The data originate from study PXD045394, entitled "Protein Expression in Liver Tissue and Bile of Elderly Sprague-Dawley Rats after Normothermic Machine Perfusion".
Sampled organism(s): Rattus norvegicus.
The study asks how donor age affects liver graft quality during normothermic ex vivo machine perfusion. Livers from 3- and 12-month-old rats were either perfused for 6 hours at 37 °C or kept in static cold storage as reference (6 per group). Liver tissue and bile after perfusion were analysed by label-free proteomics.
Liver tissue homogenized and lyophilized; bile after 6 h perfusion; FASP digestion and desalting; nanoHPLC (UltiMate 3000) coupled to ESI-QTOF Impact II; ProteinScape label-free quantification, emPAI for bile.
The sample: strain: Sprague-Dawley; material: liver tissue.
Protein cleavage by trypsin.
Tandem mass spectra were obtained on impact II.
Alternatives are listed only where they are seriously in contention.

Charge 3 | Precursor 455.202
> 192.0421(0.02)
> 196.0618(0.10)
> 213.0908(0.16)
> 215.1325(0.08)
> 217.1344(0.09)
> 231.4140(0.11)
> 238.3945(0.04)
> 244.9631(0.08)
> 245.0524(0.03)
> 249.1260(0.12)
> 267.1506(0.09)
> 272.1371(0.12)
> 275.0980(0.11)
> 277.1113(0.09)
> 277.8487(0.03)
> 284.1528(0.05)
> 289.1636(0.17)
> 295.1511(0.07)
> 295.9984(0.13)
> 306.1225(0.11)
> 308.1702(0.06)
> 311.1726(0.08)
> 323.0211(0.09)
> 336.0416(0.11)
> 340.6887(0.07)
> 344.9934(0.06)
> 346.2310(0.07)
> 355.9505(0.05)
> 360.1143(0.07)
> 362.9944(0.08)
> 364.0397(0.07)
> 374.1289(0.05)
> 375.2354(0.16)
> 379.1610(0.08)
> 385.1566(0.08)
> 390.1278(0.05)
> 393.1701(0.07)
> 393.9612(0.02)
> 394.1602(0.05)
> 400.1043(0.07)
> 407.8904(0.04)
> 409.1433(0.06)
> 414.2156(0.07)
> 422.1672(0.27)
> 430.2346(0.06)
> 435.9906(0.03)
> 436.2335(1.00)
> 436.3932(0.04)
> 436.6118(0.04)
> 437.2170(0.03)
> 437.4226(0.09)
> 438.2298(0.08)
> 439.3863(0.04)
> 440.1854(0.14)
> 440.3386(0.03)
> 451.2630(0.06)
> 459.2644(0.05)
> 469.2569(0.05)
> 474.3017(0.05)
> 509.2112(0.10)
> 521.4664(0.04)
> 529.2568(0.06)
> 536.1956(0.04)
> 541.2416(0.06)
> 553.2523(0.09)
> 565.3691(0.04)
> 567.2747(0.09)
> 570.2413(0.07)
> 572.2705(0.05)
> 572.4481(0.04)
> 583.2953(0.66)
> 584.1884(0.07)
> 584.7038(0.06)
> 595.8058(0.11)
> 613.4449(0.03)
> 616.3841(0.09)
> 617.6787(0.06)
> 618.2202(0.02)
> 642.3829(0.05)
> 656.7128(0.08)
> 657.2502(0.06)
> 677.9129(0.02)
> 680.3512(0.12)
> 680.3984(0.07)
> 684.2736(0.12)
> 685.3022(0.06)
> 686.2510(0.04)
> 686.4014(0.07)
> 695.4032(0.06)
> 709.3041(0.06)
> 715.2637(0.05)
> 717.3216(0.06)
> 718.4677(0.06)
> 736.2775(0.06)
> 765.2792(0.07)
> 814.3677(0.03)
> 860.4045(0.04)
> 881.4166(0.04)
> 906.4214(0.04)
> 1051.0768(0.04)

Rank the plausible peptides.
FEYEDPFFNR (confidence 0.99)

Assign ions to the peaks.
249.13 (a2), 272.14 (y2-NH3), 289.16 (y2), 422.17 (b3-H2O), 436.23 (y3), 440.19 (b3), 583.30 (y4), 680.35 (y5), 906.42 (y7-H2O)

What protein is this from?
Cytochrome P450 2D26 (Cyp2d26, P10634), residues 198 to 207.

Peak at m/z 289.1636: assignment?
Assignment for m/z 289.1636: y2, i.e. the last 2 residues (NR), charge 1+.